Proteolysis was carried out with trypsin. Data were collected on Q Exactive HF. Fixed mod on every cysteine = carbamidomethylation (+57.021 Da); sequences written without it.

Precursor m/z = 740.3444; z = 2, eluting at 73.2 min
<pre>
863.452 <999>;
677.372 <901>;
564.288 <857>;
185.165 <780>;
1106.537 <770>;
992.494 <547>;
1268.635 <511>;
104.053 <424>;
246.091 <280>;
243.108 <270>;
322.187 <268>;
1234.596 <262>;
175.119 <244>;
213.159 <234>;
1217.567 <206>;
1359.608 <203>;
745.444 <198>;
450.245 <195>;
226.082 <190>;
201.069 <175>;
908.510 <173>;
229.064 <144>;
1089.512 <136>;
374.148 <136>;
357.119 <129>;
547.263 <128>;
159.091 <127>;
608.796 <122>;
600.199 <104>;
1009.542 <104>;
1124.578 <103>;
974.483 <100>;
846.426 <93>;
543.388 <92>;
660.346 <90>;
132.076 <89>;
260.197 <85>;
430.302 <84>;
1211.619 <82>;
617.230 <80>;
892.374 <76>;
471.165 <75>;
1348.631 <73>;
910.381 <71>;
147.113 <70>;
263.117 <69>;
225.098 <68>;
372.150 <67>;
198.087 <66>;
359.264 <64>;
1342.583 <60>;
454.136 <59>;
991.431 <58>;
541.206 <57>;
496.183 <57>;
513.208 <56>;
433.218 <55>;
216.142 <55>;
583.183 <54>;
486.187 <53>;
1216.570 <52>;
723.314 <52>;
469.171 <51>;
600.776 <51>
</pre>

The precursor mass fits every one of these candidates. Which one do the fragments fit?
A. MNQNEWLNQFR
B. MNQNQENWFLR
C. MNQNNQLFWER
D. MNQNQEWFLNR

A: MNQNEWLNQFR. Matched b and y ions: 13 for A, 7 for B, 7 for C and 7 for D.

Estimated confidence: 99%
Peak annotations:
104.053 Imm-M
159.091 Imm-W
175.119 y1
229.064 b2-17
243.108 int(NQ)
246.091 b2
322.187 y2
357.119 b3-17
372.150 int(QNE)
374.148 b3
433.218 y3-17
450.245 y3
471.165 b4-17
547.263 y4-17
564.288 y4
608.796 y9-18^2
617.230 b5
660.346 y5-17
677.372 y5
846.426 y6-17
863.452 y6
974.483 y7-18
992.494 y7
1089.512 y8-17
1106.537 y8
1217.567 y9-17
1234.596 y9
1348.631 y10
Probably mixed in: LVGSDTYSDLAVIK, 2+, precursor 740.90. Ions: y1 147.113, b2 213.159, y2 260.197, y3 359.264, y4 430.302, y5 543.388, y7 745.444, y8 908.510, y10 1124.578, y11 1211.619, y12 1268.635